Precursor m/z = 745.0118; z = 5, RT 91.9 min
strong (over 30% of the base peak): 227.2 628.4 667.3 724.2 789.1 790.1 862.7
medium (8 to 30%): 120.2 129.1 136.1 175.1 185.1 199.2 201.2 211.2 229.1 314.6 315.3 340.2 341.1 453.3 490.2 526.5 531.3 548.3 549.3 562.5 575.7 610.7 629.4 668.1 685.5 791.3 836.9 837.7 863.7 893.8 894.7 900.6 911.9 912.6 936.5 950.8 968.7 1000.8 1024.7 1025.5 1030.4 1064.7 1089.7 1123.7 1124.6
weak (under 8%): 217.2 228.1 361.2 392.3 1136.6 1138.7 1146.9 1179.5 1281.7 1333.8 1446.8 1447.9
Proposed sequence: ALKGQHFLLDPLLPELLVFPAQTDLHEHPLYR
Confidence in the match: confident, 99%
Modified residues: none; Molecular formula: C176H270N44O45; Calculated mass: 3720.0192 Da; Error: +0.9 ppm; Protein match: 28S rRNA (cytosine-C(5))-methyltransferase (Nsun5, Q8K4F6); Location: 173-204; Taxon: Mus musculus; Precursor neutral mass: 3720.023 Da; Order not shown by the fragments: A1-L2, K3-D10, P11-L12, L17-V18, P20-T23, D24-E27, P29-Y31
Fragment matches: 175.1 [y1], 548.3 [y4], 685.5 [y5], 1179.5 [y9], 789.1 [y13^2], 862.7 [y14^2], 968.7 [y16^2], 1089.7 [y18^2], 185.1 [b2], 1123.7 [b10], 562.5 [b10^2], 1333.8 [b12], 1446.8 [b13], 724.2 [b13^2], 836.9 [b15^2], 893.8 [b16^2], 531.3 [y4-NH3], 667.3 [y5-H2O or b12^2], 1064.7 [y8 or b19-NH3^2], 120.2 [imm(F)], 136.1 [imm(Y)], 1124.6 [b10 M+1]

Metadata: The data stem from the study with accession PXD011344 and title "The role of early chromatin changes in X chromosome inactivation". Sampled organism(s): Mus musculus. Sample conditions: strain: TX1072 female embryonic stem cell line or derived clone; material: embryonic stem cell nuclear extract; extract: anti-FLAG immunoprecipitation, on-bead digest. The protease here was trypsin. Spectra were recorded on Orbitrap Fusion using HCD fragmentation. Fragment tolerance: 0.5 m/z.